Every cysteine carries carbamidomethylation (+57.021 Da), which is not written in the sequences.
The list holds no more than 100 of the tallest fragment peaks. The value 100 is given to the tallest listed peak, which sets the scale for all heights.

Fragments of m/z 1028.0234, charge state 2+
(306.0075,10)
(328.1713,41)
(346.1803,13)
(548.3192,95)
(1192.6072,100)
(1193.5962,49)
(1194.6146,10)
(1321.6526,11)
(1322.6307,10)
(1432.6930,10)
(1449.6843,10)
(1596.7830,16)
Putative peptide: ITMIFQEPMTSLDPLYR
P(correct): 0.90
Chemical formula: C93H147N21O27S2
Mass error: +5.1 ppm
Bonds covered: 5 of 16
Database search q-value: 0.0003
From protein: Nickel import system ATP-binding protein NikD (BruAb2_0688, Q577T9)
Protein positions: 93-109
Organism: Brucella abortus
Measured neutral mass: 2054.032 Da
Residues the ladder does not order: I1-M3, F5-Q6, P8-D13, P14-R17
Fragment assignments:
1192.6072  y10
548.3192  y4
328.1713  b3-H2O
1596.7830  y13
346.1803  b3
1321.6526  y11
1432.6930  y12-NH3

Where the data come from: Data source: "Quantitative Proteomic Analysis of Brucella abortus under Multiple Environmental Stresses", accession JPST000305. The analysed material came from Brucella abortus. The sample: strain: 104-M; material: cells. The proteins were cleaved with trypsin. Spectra were acquired on Q Exactive.